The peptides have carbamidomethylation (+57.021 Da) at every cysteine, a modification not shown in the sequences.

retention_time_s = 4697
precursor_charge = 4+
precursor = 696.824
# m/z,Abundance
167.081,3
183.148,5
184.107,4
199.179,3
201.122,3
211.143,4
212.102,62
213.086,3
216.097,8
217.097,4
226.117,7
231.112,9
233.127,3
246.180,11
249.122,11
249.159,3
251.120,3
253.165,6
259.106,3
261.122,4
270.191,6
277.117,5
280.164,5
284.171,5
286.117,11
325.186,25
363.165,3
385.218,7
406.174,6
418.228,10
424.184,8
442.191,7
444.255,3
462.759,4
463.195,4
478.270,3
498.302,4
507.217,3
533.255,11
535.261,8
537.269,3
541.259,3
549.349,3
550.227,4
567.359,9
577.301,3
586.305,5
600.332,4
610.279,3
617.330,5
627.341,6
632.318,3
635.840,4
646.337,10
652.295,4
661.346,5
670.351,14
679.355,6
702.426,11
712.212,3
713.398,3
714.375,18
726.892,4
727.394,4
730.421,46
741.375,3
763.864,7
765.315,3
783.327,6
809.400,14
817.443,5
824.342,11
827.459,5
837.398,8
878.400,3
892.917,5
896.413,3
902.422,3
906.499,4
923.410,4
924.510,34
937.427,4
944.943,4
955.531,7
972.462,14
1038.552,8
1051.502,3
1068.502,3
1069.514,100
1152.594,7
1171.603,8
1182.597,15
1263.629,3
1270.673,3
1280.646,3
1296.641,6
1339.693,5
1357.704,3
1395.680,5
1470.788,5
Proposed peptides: {"EFFGSSQLSQFMDQNNPLSEITHK": "high, 99%"}
Mods: none | Theoretical neutral mass: 2783.2861 Da | Matched intensity: 28% | Bonds covered: 17 of 23 | Measured neutral mass: 2783.267 Da | Residues whose order the peaks leave open: E1-F2, G4-Q7, S9-Q10, H23-K24
Peak assignments:
184.107,y3-H2O++
249.122,a2
259.106,b2-H2O
277.117,b2
284.171,y2
325.186,int NPL
363.165,int SQF
385.218,y3
406.174,b3-H2O
424.184,b3
462.759,y8++
463.195,b4-H2O
498.302,y4
550.227,b5-H2O
627.341,y5
632.318,y11-NH3++
714.375,y6
763.864,y13++
765.315,b7-H2O
783.327,b7
827.459,y7
837.398,y14++
878.400,b8-H2O
892.917,y15-NH3++
896.413,b8
906.499,y8-H2O
924.510,y8
944.943,y16++
1038.552,y9
1152.594,y10
1263.629,y11-NH3
1280.646,y11
1395.680,y12

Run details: Proteolysis: trypsin. The fragmentation method was HCD, and the measurements were made on Orbitrap Fusion Lumos.